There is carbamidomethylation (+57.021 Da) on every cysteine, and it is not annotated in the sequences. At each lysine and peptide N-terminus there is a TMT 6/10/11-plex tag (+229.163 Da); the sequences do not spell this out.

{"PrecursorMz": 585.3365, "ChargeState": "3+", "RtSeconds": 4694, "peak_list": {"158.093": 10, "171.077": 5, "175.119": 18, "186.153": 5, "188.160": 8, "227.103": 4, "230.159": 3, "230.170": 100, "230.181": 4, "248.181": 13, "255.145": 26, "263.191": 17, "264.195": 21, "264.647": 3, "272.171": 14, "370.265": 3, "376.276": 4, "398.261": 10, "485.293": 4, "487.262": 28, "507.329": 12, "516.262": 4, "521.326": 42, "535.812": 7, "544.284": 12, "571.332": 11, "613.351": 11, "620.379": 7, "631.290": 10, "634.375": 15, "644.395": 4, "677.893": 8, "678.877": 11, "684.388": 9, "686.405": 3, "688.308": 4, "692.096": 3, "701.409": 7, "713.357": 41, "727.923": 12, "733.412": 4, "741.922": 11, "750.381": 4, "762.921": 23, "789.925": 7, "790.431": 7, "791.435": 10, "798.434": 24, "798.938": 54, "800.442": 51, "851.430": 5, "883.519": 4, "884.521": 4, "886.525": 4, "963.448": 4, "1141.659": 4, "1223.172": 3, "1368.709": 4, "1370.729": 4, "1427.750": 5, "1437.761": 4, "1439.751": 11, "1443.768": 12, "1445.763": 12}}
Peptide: PASQAKPESQPR (very strong, 99%)
Mods: only the fixed ones; Chemical formula: C70[13C]8H130N20[15N]2O23; Theoretical neutral mass: 1752.9888 Da; Measured neutral mass: 1752.988 Da; Order not fixed by the main ion series: P1-A2, P7-E8
Annotation: y1-NH3 158.093; y1 175.119; tag ion 230.170; y2-NH3 255.145; y2 272.171; a2 370.265; b2 398.261; b3 485.293; y4 487.262; b6^2 521.326; y7^2 535.812; y8^2 571.332; b4 613.351; b8^2 634.375; internal SQAK 644.395; b9^2 677.893; y10^2 678.877; b5 684.388; y6 713.357; b10-NH3^2 733.412; b10^2 741.922; y8 1141.659

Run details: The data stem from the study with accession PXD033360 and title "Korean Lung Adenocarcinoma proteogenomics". Origin (species): Homo sapiens. The sample: material: lung tissue; clinical group: never-smoker lung adenocarcinoma without EGFR or ALK alteration; extract: tryptic peptides, high-pH reversed-phase fraction, global proteome; fraction: 20. Proteins were subjected to digestion with trypsin. Acquired on Q Exactive with HCD.